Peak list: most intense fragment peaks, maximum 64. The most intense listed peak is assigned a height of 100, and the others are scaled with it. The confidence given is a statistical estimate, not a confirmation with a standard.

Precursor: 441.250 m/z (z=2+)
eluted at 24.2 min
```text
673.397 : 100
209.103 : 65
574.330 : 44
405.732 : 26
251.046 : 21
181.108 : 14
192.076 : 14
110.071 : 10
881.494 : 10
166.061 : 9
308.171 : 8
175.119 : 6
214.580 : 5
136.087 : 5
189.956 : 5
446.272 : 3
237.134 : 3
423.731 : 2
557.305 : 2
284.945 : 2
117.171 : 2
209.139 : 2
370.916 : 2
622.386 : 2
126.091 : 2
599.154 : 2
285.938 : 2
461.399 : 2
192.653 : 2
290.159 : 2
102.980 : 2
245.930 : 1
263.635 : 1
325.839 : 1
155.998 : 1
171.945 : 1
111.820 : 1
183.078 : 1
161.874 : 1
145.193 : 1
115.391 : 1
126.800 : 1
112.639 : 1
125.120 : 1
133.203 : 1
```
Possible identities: {"AHVQK(ac)TR": 0.99}
Molecular formula: C37H64N14O11 | Theoretical neutral mass: 880.4879 Da | Intensity explained: 76% | Bond coverage: 5 of 6 | Protein match: Nebulin (Neb, A0A571BF58) | Organism: Mus musculus | Measured neutral mass: 880.485 Da
Labelled peaks: Imm-H 110.071; Imm-K(ac)-NH3 126.091; y1 175.119; a2 181.108; b2 209.103; int. HV-CO 209.139; int. HV 237.134; b3-H2O 290.159; b3 308.171; y6²⁺ 405.732; y3 446.272; y4-NH3 557.305; y4 574.330; y5 673.397; prec 881.494

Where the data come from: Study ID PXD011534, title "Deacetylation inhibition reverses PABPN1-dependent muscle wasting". Sample organism: Mus musculus. Sample details: genotype: PABPN1 knockdown (shRNA); extract: acetyl-lysine peptide enrichment. Peptides were generated by digestion with trypsin. Mass spectrometer used: Q Exactive.